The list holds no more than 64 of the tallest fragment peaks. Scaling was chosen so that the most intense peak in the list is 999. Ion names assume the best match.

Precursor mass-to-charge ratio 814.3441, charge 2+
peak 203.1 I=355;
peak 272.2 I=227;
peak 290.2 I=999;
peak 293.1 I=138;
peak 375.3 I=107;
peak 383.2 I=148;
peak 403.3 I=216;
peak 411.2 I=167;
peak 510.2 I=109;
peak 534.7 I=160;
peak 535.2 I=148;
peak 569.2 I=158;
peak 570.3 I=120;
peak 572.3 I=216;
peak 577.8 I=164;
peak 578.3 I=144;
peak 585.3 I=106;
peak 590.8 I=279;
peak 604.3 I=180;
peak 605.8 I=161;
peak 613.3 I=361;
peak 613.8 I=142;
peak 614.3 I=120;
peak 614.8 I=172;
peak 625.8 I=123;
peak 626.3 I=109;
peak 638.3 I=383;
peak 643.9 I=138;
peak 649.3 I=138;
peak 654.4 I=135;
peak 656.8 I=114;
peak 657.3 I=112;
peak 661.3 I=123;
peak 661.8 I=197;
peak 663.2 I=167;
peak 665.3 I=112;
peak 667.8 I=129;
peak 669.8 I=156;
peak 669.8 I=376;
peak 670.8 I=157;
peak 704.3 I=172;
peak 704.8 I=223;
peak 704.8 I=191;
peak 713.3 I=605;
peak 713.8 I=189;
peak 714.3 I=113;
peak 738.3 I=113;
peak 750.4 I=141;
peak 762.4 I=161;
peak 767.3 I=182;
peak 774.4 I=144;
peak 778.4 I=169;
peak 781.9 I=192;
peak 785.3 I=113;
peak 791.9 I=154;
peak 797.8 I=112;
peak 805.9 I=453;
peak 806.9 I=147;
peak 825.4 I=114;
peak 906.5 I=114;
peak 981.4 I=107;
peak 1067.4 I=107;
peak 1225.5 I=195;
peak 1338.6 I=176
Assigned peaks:
203.1  y2
290.2  y3
403.3  y4
510.2  b4
638.3  b6
767.3  b7
1067.4  b10
1225.5  b12
613.3  b12 2+
1338.6  b13
669.8  b13 2+
713.3  b14 2+
272.2  y3-H2O
750.4  b7-NH3
Likeliest peptide: NEHEGAEGNESAISPS
ID confidence: 0.99
Competing matches: nothing close
Modifications: none | Formula: C64H98N20O30 | Monoisotopic mass: 1626.6758 Da | Error: -1.3 ppm | Intensity explained: 36% | Protein: Altered inheritance of mitochondria protein 21 (AIM21, P40563) | Organism: Saccharomyces cerevisiae | Neutral mass: 1626.674 Da | Peptide ends: one end was not made by the enzyme | Order taken from the database: N1-E4, G5-A6, G8-E10, S11-A12, P15-S16

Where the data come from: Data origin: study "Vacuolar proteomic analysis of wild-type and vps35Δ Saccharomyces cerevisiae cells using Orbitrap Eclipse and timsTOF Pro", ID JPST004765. Biological source: Saccharomyces cerevisiae. Sample conditions: strain: BY4741; material: isolated vacuoles; genotype: vps35 deletion; time: stationary phase. The protease used was trypsin. Fragment tolerance: 0.5 m/z.